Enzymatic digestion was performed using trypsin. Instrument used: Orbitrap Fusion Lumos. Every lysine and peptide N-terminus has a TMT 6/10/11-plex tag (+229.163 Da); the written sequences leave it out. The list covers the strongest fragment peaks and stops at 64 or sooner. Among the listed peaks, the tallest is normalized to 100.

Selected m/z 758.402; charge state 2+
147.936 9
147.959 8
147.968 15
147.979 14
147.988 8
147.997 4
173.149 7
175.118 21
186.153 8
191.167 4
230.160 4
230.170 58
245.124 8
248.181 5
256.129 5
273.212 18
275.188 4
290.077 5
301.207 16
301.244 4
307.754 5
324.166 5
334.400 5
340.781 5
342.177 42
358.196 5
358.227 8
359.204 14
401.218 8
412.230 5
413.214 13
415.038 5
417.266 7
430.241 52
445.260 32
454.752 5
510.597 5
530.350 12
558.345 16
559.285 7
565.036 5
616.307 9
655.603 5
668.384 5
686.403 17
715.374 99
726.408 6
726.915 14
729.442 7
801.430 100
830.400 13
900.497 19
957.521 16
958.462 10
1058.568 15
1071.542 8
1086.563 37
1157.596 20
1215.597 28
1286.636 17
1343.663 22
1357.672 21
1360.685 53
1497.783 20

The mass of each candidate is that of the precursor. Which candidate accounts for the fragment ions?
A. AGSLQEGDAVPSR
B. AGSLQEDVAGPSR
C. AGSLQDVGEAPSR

Final answer: C, AGSLQDVGEAPSR.

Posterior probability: 0.99
Annotated peaks: 801.430 is b_6 | 715.374 is y_7 | 230.170 is whole tag | 430.241 is y_4 | 342.177 is y_3-17 | 1086.563 is b_9 | 445.260 is b_3 | 1215.597 is y_12 | 175.118 is y_1 | 1157.596 is b_10 | 900.497 is b_7 | 273.212 is a_1 | 686.403 is b_5 | 957.521 is b_8 | 558.345 is b_4 | 301.207 is b_1 | 1058.568 is a_9 | 359.204 is y_3 | 413.214 is y_4-17 | 830.400 is y_8 | 530.350 is a_4 | 958.462 is y_9 | 616.307 is y_6 | 358.227 is b_2 | 1071.542 is y_10 | 245.124 is y_2-17 | 417.266 is a_3 | 559.285 is y_5 | 412.230 is y_4-18 | 256.129 is int(APS)